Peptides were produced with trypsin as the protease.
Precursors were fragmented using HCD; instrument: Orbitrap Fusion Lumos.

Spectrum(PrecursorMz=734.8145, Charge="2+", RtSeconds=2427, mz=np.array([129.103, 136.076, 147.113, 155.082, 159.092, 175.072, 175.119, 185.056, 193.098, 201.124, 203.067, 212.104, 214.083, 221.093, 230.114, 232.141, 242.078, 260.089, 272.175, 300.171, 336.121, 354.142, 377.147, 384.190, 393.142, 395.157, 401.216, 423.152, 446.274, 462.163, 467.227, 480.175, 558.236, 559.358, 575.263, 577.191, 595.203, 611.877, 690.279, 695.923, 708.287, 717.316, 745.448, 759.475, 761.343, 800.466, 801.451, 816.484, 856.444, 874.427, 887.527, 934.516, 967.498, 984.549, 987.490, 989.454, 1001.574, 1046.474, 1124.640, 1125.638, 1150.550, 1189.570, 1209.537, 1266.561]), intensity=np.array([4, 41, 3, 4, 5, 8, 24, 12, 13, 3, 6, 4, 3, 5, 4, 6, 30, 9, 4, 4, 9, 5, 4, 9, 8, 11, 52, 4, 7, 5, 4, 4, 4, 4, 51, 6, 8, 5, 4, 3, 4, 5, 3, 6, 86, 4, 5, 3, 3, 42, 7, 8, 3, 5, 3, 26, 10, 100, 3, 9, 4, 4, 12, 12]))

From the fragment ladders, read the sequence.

The precursor sits at m/z 734.8145 with charge 2+, so the neutral mass is 1467.614 Da.

y series (read from the C-terminus; start 19.018, water plus a proton):
y1 175.119: +156.101 = R
y3 401.216: +226.097 = possibly E + P (order not shown)
y? 575.263: +174.047 = a gap consistent with S + S
y? 761.343: +186.080 = W
y? 874.427: +113.084 = L/I
y? 989.454: +115.027 = D
y? 1046.474: +57.020 = G
y? 1209.537: +163.063 = Y
y? 1266.561: +57.024 = G
Going from the last y ion to the whole peptide (MH+): 202.06 = possibly A + M, or D + S (order not shown)

For the b series, read from the N-terminus and start from a proton (1.007):
b2 203.067: +202.060 = possibly A + M, or D + S (order not shown)
b3 260.089: +57.022 = G
b4 423.152: +163.063 = Y
b5 480.175: +57.023 = G
b6 595.203: +115.028 = D
b7 708.287: +113.084 = L/I

Partial sequence: <202.060>GYGDLW<174.047><226.097>R. Any L could be I.

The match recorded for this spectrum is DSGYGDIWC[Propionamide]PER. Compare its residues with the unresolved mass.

DS weighs 202.059, for the gap of 202.060.
C[Propionamide] weighs 174.046, for the gap of 174.047.
PE weighs 226.095, for the gap of 226.097.
The peptide's calculated mass is 1467.609 Da.

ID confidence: 90%
Peaks accounted for:
  136.076 immonium Y
  159.092 immonium W
  175.072 a2
  175.119 y1
  185.056 b2-H2O
  193.098 GY-CO internal
  203.067 b2
  221.093 GY internal
  242.078 b3-H2O
  260.089 b3
  272.175 IW-CO internal
  300.171 IW internal
  336.121 YGD internal
  384.190 y3-NH3
  393.142 GYGD internal
  395.157 a4
  401.216 y3
  423.152 b4
  462.163 b5-H2O
  480.175 b5
  558.236 y4-NH3
  575.263 y4
  577.191 b6-H2O
  595.203 b6
  690.279 b7-H2O
  708.287 b7
  761.343 y5
  874.427 y6
  989.454 y7
  1046.474 y8
  1209.537 y9
  1266.561 y10